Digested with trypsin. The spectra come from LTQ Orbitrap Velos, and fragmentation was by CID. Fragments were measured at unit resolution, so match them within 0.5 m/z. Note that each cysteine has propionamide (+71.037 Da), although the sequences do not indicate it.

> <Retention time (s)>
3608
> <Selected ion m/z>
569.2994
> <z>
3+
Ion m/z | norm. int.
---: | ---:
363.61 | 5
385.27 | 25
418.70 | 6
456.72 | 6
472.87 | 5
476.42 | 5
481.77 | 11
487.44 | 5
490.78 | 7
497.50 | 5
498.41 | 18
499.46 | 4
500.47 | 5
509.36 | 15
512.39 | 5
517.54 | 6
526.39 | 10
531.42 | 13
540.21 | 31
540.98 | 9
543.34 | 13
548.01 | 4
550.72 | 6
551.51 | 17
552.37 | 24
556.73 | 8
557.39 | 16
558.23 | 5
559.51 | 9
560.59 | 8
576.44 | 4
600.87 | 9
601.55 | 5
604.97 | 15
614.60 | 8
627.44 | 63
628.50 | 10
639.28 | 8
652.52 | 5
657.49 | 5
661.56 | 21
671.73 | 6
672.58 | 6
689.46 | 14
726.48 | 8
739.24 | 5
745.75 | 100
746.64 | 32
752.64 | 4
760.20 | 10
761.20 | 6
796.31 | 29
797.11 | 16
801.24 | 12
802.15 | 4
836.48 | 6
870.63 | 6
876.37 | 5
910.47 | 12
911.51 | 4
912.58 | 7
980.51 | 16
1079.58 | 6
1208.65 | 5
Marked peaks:
385.27: y3+ +PIR
498.41: y4+ +L
627.44: y5+ +E
726.48: y6+ +V
870.63: y8+ +SG
509.36: y9++ +M[Oxidation]
576.44: b5+
689.46: b6+ +L
836.48: b7+ +M[Oxidation]
418.70: b7++
980.51: b9+ +SG
490.78: b9++
1079.58: b10+ +V
540.21: b10++
1208.65: b11+ +E
604.97: b11++
661.56: b12++ +L
481.77: b9-H2O++
531.42: b10-H2O++
652.52: b12-H2O++
499.46: y4+ iso1
628.50: y5+ iso1
Match: LDSM[Oxidation]ILM[Oxidation]SGVELPIR
How sure: 99%
Modifications: oxidation on M4 and oxidation on M7
Calculated monoisotopic mass: 1704.8790 Da
Matched intensity: 40%
Backbone bonds with an ion: 7 of 14
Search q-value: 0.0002
Order not shown by the fragments: L1-I5, S8-G9, P13-R15